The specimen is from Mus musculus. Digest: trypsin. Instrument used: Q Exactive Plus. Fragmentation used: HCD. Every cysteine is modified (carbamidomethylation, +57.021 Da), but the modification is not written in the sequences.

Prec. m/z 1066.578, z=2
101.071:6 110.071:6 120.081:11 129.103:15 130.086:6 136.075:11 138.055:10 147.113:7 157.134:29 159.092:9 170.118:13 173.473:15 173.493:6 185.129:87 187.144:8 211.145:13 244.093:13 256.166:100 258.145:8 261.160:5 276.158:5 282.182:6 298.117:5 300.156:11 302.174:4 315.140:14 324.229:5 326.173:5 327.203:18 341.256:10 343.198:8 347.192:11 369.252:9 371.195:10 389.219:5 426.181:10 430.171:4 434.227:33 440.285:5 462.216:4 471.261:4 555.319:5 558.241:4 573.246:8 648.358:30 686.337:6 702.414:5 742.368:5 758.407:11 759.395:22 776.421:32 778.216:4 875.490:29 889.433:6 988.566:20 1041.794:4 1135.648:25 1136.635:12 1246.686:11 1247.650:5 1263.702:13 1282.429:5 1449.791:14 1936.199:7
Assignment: LAALADQWQFLVQK(+86.04)SAEK
Estimated probability: 90%
Alternative assignments: -
Calculated monoisotopic mass: 2131.1314 Da | Backbone bonds with an ion: 16 of 17 | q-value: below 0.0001 | Source protein: Spectrin alpha chain, non-erythrocytic 1 (Sptan1, P16546) | Location: 1633-1650 | Organism: Mus musculus | Precursor neutral mass: 2131.141 Da
Interpreted peaks: immonium Q 101.071 | immonium F 120.081 | y1-H2O 129.103 | y1-NH3 130.086 | y1 147.113 | a2 157.134 | immonium W 159.092 | b2 185.129 | internal DQ 244.093 | b3 256.166 | y2-H2O 258.145 | internal FL 261.160 | y2 276.158 | internal LAD 300.156 | internal K(+86.04)S 302.174 | internal AALA 327.203 | a4 341.256 | internal QK(+86.04) 343.198 | y3 347.192 | b4 369.252 | internal ALAD 371.195 | internal QFL 389.219 | internal DQW 430.171 | y4 434.227 | b5 440.285 | internal WQF 462.216 | b6 555.319 | y5 648.358 | y6-H2O 758.407 | y6-NH3 759.395 | y6 776.421 | y7 875.490 | y8 988.566 | y9 1135.648 | y10-NH3 1246.686 | y10 1263.702 | y11 1449.791